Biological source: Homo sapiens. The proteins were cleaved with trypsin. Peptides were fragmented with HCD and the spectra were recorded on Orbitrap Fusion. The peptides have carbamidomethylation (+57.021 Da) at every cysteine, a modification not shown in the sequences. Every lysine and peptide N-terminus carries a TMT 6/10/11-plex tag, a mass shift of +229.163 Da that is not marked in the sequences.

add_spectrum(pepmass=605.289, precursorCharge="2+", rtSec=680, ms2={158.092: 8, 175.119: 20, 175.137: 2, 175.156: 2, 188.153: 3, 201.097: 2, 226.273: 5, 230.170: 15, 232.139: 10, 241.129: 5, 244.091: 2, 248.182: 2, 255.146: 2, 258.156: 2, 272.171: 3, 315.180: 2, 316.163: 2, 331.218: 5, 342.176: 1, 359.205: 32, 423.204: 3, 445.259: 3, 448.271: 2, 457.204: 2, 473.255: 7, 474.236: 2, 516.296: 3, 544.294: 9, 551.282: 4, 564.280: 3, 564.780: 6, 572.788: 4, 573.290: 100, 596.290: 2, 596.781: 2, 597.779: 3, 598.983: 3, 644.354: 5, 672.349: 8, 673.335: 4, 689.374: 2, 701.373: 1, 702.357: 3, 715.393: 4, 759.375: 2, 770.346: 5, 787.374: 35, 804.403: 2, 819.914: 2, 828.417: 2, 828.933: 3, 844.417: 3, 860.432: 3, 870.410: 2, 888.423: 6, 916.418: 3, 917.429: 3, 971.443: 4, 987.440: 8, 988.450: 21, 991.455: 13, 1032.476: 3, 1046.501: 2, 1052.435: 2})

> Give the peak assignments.
- y1+ +R, 175.119
- y3+ +TM[Oxidation], 423.204
- b2+ +EN, 473.255
- b3+ +A, 544.294
- b4+ +Q, 672.349
- b5+ +D, 787.374
- b6+ +T, 888.423
- y1-NH3+, 158.092
- y2-CH4SO+, 258.156
- y3-CH4SO+, 359.205
- b5-NH3+, 770.346
- b6-H2O+, 870.410
- a1+, 331.218
- a2+, 445.259
- a3+, 516.296
- a4+, 644.354
- a6+, 860.432
- precursor-CH4SO++, 573.290
- precursor-H2O++, 596.290
- precursor-NH3++, 596.781
- whole tag, 230.170

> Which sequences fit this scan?
ENAQDTM[Oxidation]R (prob. 98%)

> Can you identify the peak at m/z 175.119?
mz=175.119; ion=y1+; description=the last residue (R), charge 1+

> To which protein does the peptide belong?
Torsin-1A-interacting protein 2 (TOR1AIP2, Q8NFQ8), residues 201 to 208.